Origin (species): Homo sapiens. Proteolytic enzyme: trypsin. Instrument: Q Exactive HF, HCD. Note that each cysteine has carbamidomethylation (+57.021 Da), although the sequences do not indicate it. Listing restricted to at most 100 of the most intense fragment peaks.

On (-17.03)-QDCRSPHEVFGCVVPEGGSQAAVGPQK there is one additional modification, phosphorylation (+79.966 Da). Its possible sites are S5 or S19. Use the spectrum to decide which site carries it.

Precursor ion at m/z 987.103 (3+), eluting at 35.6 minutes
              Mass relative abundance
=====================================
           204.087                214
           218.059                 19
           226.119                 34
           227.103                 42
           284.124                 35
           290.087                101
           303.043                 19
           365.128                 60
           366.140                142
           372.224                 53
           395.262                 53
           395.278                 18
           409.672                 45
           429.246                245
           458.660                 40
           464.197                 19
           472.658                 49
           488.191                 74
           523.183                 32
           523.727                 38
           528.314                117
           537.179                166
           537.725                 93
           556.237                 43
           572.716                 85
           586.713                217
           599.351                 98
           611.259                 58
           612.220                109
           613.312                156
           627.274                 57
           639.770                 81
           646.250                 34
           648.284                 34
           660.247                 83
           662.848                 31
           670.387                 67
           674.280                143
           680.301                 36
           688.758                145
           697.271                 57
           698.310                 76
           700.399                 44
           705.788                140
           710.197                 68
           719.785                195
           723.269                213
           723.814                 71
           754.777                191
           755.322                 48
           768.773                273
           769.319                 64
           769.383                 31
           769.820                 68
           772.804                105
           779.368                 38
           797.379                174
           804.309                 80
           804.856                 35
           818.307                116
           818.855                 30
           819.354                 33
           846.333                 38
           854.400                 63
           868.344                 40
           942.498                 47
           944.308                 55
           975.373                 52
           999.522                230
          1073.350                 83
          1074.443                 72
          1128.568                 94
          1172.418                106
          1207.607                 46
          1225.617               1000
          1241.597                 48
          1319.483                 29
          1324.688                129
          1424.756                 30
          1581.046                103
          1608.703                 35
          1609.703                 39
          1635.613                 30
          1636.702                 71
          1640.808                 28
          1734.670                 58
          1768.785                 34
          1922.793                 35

The modification must be on S5, not on S19, to fit b12++ at 768.773, y11 at 999.522 and y13 at 1225.617. The site is S5, that is, (-17.03)-QDCRS(+79.97)PHEVFGCVVPEGGSQAAVGPQK.

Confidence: 99%
What each peak is: int(GC) at 218.059, int(PQ) at 226.119, int(PE) at 227.103, int(PEG) at 284.124, int(FGC) at 365.128, y3 at 372.224, y4 at 429.246, int(VFGC) at 464.197, b7++ at 472.658, b8-H3PO4++ at 488.191, y5 at 528.314, b8++ at 537.179, b9-H3PO4++ at 537.725, int(PEGGSQ) at 556.237, b9++ at 586.713, y6 at 599.351, b10-H3PO4++ at 611.259, b5-H3PO4 at 612.220, y13++ at 613.312, b11-H3PO4++ at 639.770, b10++ at 660.247, y14++ at 662.848, y7 at 670.387, b11++ at 688.758, b5 at 710.197, b12-H3PO4++ at 719.785, b12++ at 768.773, b13-H3PO4++ at 769.319, b13-H3PO4++ isotope at 769.820, b13++ at 818.307, b14-H3PO4++ at 818.855, b14-H3PO4++ isotope at 819.354, b7-H3PO4 at 846.333, y10 at 942.498, b7 at 944.308, b8-H3PO4 at 975.373, y11 at 999.522, b8 at 1073.350, b9-H3PO4 at 1074.443, y12 at 1128.568, b9 at 1172.418, y13-H2O at 1207.607, y13 at 1225.617, b10 at 1319.483, y14 at 1324.688, b13 at 1635.613, b14-H3PO4 at 1636.702, y17 at 1640.808, b14 at 1734.670